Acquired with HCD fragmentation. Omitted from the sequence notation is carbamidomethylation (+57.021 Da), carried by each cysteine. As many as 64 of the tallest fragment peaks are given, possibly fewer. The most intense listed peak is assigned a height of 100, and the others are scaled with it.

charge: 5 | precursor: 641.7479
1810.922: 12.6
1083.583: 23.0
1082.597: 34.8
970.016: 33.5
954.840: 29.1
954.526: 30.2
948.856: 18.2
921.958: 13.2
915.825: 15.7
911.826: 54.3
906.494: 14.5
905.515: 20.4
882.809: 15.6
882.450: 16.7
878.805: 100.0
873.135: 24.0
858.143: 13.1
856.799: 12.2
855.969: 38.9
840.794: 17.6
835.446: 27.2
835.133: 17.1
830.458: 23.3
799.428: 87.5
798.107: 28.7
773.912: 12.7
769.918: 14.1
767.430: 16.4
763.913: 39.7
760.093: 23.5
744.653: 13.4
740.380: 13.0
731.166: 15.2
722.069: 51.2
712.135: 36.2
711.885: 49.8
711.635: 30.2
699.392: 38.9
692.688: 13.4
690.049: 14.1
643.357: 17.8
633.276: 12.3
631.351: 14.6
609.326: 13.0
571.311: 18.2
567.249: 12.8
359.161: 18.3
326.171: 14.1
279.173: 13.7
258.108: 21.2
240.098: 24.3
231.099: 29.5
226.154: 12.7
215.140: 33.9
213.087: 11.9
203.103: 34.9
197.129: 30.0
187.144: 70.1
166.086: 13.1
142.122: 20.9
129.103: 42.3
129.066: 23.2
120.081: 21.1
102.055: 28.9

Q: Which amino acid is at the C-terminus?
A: Methionine, i.e. M.

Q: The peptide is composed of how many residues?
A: 27 amino acid residues.

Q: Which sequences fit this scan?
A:
* LTEQVNQDLPKEVLAELEALERRVHKM(+15.99) [confident, 99%]

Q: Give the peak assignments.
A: 878.805 -> y22^3, 799.428 -> y13^2, 187.144 -> a2, 911.826 -> y23^3, 722.069 -> y18^3, 763.913 -> y12^2, 855.969 -> y14^2, 699.392 -> y11^2, 203.103 -> int. TE-28, 1082.597 -> y18^2, 215.140 -> b2, 970.016 -> y16^2, 954.526 -> y24^3, 197.129 -> b2-18, 231.099 -> int. TE, 102.055 -> immonium E, 798.107 -> y20^3, 240.098 -> int. EQ-18, 258.108 -> int. EQ, 905.515 -> y15^2, 571.311 -> b5, 840.794 -> y21^3, 767.430 -> y13-64^2, 326.171 -> b3-18, 226.154 -> int. PK, 213.087 -> int. TE-18

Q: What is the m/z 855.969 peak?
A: m/z 855.969 represents y14^2, namely the last 14 residues (LAELEALERRVHKM), charge 2+.

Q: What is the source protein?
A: Phosphoenolpyruvate carboxykinase [GTP], mitochondrial (PCK2, Q16822), residues 614 to 640.

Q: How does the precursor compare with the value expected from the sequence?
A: The theoretical m/z is 641.7467, which gives an error of +1.8 ppm.

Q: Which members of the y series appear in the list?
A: y11, y12, y13, y14, y15, y16, y18, y20, y21, y22, y23 and y24.